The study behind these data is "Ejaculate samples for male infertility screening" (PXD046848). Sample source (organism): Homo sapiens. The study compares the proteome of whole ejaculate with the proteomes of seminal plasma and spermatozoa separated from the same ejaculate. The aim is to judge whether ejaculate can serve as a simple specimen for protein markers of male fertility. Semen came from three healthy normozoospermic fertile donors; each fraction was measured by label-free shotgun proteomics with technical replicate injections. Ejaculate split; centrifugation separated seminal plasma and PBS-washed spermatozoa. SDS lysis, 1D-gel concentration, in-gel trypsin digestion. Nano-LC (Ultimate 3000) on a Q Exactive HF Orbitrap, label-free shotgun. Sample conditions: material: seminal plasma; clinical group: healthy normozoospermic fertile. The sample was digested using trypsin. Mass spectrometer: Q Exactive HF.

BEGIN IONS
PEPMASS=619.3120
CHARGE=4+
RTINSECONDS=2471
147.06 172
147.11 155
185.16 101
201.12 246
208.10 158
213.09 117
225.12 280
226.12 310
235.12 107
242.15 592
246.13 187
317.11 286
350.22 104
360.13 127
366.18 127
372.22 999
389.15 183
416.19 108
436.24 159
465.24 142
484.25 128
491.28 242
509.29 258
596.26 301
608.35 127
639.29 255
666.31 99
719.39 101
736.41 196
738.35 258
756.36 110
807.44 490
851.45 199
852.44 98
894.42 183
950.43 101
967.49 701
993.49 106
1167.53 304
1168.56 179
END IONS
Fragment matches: 147.11: y1 +K | 372.22: y3 +PQ | 509.29: y4 +H | 608.35: y5 +V | 736.41: y6 +Q | 807.44: y7 +A | 967.49: y8 +C(cam) | 484.25: y8^2 | 242.15: b2 +LQ | 416.19: b3 +C(pam) | 719.39: y6-17 | 950.43: y8-17 | 225.12: b2-17 | 201.12: internal-IS | 226.12: internal-PQ | 235.12: internal-HP | 317.11: internal-SND | 350.22: internal-LHV | 360.13: internal-C(cam)AQ | 366.18: internal-DLH | 389.15: internal-C(pam)VD | 465.24: internal-VDLH
Proposed peptide: LQC(pam)VDLHVISNDVC(cam)AQVHPQK, weak, 40%
Measured neutral mass: 2473.219 Da